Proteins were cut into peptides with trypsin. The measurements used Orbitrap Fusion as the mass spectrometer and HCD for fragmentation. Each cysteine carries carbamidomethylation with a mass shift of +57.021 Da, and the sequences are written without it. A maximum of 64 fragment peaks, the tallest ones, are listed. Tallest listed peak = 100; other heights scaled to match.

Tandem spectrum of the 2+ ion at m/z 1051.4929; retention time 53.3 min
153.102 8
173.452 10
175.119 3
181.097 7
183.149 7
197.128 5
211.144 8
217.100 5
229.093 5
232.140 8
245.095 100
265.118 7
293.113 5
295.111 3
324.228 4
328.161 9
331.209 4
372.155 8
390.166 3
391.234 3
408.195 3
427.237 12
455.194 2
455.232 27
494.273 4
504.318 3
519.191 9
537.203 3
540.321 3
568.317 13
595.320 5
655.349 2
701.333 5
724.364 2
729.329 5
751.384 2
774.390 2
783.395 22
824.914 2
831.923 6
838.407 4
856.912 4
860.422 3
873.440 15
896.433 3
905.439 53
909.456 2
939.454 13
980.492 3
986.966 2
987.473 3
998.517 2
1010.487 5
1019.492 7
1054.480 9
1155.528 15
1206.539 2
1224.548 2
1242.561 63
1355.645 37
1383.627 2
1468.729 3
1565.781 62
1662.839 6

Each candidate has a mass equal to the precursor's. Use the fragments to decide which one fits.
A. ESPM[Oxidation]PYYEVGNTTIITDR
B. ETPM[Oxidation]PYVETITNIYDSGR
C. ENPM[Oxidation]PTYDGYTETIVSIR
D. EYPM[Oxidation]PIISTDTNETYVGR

Answer: D
The matched b and y ions number 2 for A, 3 for B, 2 for C and 22 for D.

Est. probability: 99%
Annotation: 245.095 = int(PM[Oxidation]); 1242.561 = y11; 1565.781 = y14; 905.439 = y16^2+; 1355.645 = y12; 455.232 = int(PM[Oxidation]PI); 783.395 = y14^2+; 873.440 = y16-CH4SO^2+; 1155.528 = y10; 939.454 = y8; 568.317 = int(PM[Oxidation]PII); 1054.480 = y9; 519.191 = b4-H2O; 232.140 = y2; 211.144 = int(PI); 372.155 = b3-H2O; 183.149 = int(PI-CO); 1019.492 = prec-CH4SO^2+; 265.118 = a2; 217.100 = int(PM[Oxidation]-CO); 293.113 = b2; 595.320 = y5; 729.329 = b6-H2O; 324.228 = int(PII); 331.209 = y3; 856.912 = y15^2+; 494.273 = y4; 838.407 = y7; 175.119 = y1; 537.203 = b4; 896.433 = y16-H2O^2+; 1468.729 = y13; 390.166 = b3; 860.422 = b7; 987.473 = y17^2+ isotope; 1224.548 = y11-H2O; 724.364 = y6; 655.349 = int(PM[Oxidation]PIIS); 774.390 = y14-H2O^2+; 824.914 = y15-CH4SO^2+; 986.966 = y17^2+